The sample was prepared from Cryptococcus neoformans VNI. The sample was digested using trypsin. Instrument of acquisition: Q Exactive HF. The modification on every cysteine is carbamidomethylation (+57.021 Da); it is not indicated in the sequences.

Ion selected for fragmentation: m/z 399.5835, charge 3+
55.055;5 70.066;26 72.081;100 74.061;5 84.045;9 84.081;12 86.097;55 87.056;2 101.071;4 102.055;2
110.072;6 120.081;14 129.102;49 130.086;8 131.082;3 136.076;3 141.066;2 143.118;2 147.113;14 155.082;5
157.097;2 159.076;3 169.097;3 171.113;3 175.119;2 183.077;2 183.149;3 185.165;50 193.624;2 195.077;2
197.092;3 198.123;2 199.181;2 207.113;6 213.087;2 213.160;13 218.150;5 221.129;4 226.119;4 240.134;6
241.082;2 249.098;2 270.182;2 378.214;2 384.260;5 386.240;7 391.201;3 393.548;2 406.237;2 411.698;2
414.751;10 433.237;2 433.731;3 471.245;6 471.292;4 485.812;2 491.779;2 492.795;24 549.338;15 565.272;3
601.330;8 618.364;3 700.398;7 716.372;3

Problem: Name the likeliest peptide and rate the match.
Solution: VLGVKVTNPAAK
P(correct): 99%

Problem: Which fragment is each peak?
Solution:
m/z 70.066: imm. P
m/z 72.081: imm. V
m/z 74.061: y1++
m/z 84.081: imm. K-NH3
m/z 86.097: imm. L/I
m/z 87.056: imm. N
m/z 129.102: y1-H2O
m/z 130.086: y1-NH3
m/z 143.118: internal LG-CO
m/z 147.113: y1
m/z 157.097: internal GV
m/z 169.097: internal PA
m/z 171.113: internal LG
m/z 185.165: a2
m/z 193.624: y4++
m/z 213.160: b2
m/z 218.150: y2
m/z 240.134: internal PAA
m/z 270.182: b3
m/z 384.260: internal GVKV
m/z 386.240: y4
m/z 406.237: y8-NH3++
m/z 414.751: y8++
m/z 492.795: y10++
m/z 549.338: y11++
m/z 601.330: y6
m/z 700.398: y7